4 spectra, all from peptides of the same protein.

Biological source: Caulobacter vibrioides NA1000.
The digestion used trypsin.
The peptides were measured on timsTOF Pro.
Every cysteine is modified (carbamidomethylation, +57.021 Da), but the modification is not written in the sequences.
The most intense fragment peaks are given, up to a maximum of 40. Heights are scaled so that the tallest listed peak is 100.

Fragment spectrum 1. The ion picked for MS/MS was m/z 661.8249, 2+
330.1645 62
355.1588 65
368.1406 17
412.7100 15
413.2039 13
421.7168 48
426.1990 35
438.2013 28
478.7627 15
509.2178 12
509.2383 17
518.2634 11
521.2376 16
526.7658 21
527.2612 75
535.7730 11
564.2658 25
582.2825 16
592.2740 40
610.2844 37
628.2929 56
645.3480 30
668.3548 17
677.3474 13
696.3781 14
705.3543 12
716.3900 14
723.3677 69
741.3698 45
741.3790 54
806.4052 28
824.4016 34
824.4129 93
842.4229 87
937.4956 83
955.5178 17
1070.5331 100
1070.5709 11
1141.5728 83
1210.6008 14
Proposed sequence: APDAATTLTLDAY (confidence 99%)
Labelled peaks: 330.1645 -> int(TLD), 355.1588 -> b4, 368.1406 -> y3, 426.1990 -> b5, 509.2383 -> b6-H2O, 564.2658 -> y5-H2O, 582.2825 -> y5, 610.2844 -> b7-H2O, 628.2929 -> b7, 677.3474 -> y6-H2O, 723.3677 -> b8-H2O, 741.3790 -> b8, 824.4129 -> b9-H2O, 842.4229 -> b9, 937.4956 -> b10-H2O, 955.5178 -> b10, 1070.5331 -> b11, 1141.5728 -> b12

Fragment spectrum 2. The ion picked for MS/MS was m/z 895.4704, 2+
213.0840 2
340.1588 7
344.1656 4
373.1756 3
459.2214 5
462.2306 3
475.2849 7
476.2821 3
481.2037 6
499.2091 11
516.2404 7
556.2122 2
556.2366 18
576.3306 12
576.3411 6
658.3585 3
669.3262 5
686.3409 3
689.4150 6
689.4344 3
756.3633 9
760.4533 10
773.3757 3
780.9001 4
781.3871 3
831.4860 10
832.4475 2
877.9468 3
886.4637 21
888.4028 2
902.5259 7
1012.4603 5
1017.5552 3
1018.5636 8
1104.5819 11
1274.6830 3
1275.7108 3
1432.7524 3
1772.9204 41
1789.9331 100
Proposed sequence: QTQTGGLSDAAALTNTLK (confidence 99%)
Labelled peaks: 213.0840 -> b2-NH3, 340.1588 -> b3-H2O, 459.2214 -> b4, 475.2849 -> y4, 499.2091 -> b5-NH3, 516.2404 -> b5, 556.2366 -> b6-NH3, 576.3306 -> y5, 669.3262 -> b7-NH3, 686.3409 -> b7, 689.4150 -> y6, 760.4533 -> y7, 773.3757 -> b8, 780.9001 -> y16(2+), 831.4860 -> y8, 886.4637 -> p-H2O(2+), 888.4028 -> b9, 902.5259 -> y9, 1012.4603 -> b11-H2O, 1017.5552 -> y10, 1104.5819 -> y11, 1274.6830 -> y13, 1432.7524 -> y15

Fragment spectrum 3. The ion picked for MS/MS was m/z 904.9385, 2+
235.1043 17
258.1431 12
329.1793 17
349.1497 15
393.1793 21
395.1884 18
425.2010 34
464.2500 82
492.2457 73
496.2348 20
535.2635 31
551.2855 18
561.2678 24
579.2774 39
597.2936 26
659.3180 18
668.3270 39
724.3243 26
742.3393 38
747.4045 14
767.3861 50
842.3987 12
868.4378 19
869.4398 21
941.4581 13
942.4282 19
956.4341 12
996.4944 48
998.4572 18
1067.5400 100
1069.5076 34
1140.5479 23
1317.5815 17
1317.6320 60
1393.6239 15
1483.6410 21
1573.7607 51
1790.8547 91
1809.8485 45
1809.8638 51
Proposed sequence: AYTGVSYAQTVATAYDK (confidence 99%)
Labelled peaks: 235.1043 -> b2, 258.1431 -> int(TGV), 329.1793 -> int(QTV), 393.1793 -> b4, 425.2010 -> y3, 464.2500 -> a5, 492.2457 -> b5, 496.2348 -> y4, 551.2855 -> a6, 561.2678 -> b6-H2O, 579.2774 -> b6, 597.2936 -> y5, 659.3180 -> y12(2+), 668.3270 -> y6, 724.3243 -> b7-H2O, 742.3393 -> b7, 767.3861 -> y7, 868.4378 -> y8, 996.4944 -> y9, 1067.5400 -> y10, 1317.6320 -> y12

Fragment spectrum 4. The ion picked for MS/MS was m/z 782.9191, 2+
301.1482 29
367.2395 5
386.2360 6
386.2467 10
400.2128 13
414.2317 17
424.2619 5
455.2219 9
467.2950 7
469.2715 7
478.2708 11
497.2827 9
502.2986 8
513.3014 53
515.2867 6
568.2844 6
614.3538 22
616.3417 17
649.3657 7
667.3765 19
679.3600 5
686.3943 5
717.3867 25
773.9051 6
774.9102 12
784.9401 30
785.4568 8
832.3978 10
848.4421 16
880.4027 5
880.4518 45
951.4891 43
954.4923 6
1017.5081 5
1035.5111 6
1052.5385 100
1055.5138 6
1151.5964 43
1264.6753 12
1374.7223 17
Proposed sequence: TAQLVTAYTNANLGK (confidence 99%)
Labelled peaks: 301.1482 -> b3, 386.2360 -> a4, 414.2317 -> b4, 502.2986 -> y5, 513.3014 -> b5, 614.3538 -> b6, 616.3417 -> y6, 667.3765 -> b7-H2O, 717.3867 -> y7, 773.9051 -> p-H2O(2+), 848.4421 -> b8, 880.4518 -> y8, 951.4891 -> y9, 1035.5111 -> y10-NH3, 1052.5385 -> y10, 1151.5964 -> y11, 1264.6753 -> y12, 1374.7223 -> y13-H2O

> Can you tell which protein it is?
S-layer protein (rsaA, P35828).

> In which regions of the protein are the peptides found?
TAQLVTAYTNANLGK (5-19), APDAATTLTLDAY (20-32), QTQTGGLSDAAALTNTLK (35-52), AYTGVSYAQTVATAYDK (126-142).

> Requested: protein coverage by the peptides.
Sequence coverage: 63/1026 residues, 6%.